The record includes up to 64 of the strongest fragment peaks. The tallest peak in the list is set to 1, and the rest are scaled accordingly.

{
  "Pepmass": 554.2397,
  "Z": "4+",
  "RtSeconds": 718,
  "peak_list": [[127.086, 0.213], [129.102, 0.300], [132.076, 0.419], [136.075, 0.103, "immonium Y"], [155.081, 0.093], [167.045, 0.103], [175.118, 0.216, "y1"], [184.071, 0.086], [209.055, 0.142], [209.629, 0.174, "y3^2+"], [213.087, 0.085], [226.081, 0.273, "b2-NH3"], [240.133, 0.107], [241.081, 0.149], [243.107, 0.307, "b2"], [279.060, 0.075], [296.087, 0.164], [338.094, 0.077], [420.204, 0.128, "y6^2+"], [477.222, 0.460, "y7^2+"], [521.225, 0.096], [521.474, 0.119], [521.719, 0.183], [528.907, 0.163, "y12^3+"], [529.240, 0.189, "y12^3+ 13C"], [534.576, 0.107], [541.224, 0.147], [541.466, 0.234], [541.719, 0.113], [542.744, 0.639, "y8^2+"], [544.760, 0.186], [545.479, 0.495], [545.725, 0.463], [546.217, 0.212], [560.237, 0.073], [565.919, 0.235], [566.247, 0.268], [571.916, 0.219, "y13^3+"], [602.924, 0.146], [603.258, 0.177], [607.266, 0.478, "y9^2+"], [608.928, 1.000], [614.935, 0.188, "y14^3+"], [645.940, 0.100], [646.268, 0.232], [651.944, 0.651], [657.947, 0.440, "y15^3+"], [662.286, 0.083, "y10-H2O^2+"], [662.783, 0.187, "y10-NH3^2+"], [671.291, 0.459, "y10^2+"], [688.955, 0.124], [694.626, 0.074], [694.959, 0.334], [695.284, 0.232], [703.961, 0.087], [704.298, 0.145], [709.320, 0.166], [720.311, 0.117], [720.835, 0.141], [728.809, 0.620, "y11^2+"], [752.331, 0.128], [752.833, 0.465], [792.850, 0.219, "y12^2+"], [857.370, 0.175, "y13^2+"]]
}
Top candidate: NQEEEKDQEMNYEESRR
Match confidence: 0.99
Other contenders: -
PTMs: none
Calculated mass: 2212.9291 Da
Mass error: +0.3 ppm
Explained intensity: 38%
Backbone bonds with an ion: 12 of 16
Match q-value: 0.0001
Organism: Caenorhabditis elegans
Neutral mass: 2212.930 Da
Residues the ladder does not order: N1-Q2, Y12-E14, S15-R16

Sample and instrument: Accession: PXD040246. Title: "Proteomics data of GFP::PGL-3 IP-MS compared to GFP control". The material is from Caenorhabditis elegans. Sample details: material: embryos; treatment: heat stress (26 °C); extract: GFP-Trap immunoprecipitation. The peptides result from digestion with trypsin. The peptide ions were fragmented by HCD; the mass spectrometer was Orbitrap Exploris 480.